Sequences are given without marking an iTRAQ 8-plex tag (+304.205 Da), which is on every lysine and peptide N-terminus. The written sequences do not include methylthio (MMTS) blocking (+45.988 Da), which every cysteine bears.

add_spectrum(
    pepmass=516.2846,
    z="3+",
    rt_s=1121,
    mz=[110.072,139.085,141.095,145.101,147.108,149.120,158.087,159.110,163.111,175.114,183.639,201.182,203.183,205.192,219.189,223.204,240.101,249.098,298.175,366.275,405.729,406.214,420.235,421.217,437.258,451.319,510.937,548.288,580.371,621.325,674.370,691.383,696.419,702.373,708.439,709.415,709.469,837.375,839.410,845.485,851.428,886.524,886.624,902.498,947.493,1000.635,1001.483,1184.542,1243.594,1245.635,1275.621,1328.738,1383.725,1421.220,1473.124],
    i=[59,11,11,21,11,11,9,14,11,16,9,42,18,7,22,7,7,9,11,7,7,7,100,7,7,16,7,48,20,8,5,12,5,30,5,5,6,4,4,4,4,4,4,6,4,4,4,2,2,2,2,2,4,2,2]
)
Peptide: DQPGHQEK - very strong, 98%
Chemical formula: C52[13C]14H107N19[15N]2O21; Calculated mass: 1545.8361 Da; Backbone bonds with an ion: 6 of 7; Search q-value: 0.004; Neutral mass: 1545.832 Da; Order not shown by the fragments: H5-Q6
Annotated peaks:
| m/z | ion |
|---|---|
| 110.072 | immonium H |
| 420.235 | b1 |
| 451.319 | y1 |
| 548.288 | b2 |
| 580.371 | y2 |
| 691.383 | y3-NH3 |
| 702.373 | b4 |
| 845.485 | y4 |
| 902.498 | y5 |

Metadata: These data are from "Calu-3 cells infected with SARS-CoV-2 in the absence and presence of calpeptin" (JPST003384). Species sampled: Homo sapiens. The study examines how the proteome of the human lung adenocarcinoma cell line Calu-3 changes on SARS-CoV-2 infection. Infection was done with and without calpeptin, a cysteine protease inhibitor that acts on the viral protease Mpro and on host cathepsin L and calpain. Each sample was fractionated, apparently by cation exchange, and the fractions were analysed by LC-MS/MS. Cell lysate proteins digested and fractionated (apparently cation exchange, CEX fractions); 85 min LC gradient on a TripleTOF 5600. Conditions of this sample: strain: Calu-3; material: cells. Digestion: trypsin. The instrument in this experiment was TripleTOF 5600.